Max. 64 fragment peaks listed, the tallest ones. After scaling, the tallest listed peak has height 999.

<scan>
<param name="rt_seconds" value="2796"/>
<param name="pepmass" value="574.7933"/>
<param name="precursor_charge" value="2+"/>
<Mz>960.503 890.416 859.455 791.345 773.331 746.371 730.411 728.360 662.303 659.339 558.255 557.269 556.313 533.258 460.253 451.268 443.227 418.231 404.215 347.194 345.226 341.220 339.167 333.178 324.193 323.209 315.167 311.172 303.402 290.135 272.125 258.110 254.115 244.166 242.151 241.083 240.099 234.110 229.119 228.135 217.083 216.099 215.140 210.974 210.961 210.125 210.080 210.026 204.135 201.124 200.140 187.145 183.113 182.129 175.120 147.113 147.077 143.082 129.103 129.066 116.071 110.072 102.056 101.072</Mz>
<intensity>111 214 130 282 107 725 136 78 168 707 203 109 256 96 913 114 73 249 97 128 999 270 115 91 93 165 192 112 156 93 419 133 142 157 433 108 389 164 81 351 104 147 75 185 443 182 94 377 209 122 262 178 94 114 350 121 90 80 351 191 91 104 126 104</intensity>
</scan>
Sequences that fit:
1. STTISPGSPSSK - secure, 99%
Mods: none | Formula: C47H81N13O20 | Calculated monoisotopic mass: 1147.5721 Da | Precursor mass error: -0.0 ppm | Matched intensity: 22% | Bonds covered: 6 of 11 | From protein: GH19483p (Dmel\CG9581, Q9W5W7) | Position in protein: 34-45 | Termini: one end was not made by the enzyme | Residues the ladder does not order: S1-T2, P6-S8, P9-S11
Peak assignments:
746.371,y8
659.339,y7
272.125,b3-H2O
129.103,y1-H2O
418.231,y4
859.455,y9
147.113,y1
960.503,y10
290.135,b3
728.360,y8-H2O

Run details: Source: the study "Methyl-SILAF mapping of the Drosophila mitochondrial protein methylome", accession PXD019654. The sample analysed here came from Drosophila melanogaster. Digestion enzyme: trypsin. Fragmentation | HCD.